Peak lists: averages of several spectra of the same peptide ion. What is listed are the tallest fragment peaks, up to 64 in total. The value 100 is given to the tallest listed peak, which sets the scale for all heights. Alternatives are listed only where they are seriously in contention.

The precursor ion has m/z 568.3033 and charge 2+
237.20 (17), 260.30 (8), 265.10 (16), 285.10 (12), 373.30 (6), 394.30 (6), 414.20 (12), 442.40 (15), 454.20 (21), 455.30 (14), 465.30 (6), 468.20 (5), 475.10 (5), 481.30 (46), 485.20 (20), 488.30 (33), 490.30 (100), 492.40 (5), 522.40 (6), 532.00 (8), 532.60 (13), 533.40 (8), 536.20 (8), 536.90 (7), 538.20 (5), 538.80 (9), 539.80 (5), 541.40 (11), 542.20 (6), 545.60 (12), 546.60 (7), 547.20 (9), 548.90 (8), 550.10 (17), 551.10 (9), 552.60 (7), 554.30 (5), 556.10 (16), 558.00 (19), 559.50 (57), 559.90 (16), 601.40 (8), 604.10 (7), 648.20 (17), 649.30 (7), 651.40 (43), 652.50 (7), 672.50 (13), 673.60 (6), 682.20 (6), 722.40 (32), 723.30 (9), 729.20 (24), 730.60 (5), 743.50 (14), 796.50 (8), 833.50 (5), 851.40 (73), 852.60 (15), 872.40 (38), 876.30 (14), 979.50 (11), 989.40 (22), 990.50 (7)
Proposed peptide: GVQEAYDILK [99%]
Formula: C51H82N12O17
Share of listed intensity explained: 56%
Backbone bonds with an ion: 8 of 9
Organism: Schizosaccharomyces pombe
Annotated peaks:
490.30 → y8++
851.40 → y7
559.50 → prec-H2O++
481.30 → y8-H2O++
651.40 → y5
488.30 → y4
722.40 → y6
989.40 → b9
485.20 → b5
648.20 → b6
852.60 → y7 isotope
876.30 → b8
414.20 → b4
285.10 → b3
979.50 → y8
723.30 → y6 isotope
260.30 → y2
990.50 → b9 isotope
649.30 → b6 isotope
652.50 → y5 isotope
373.30 → y3
468.20 → b5-NH3
833.50 → y7-H2O

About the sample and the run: The origin of the sample is Schizosaccharomyces pombe. The technique used to fragment the peptides was CID. Fragment tolerance: 0.5 m/z.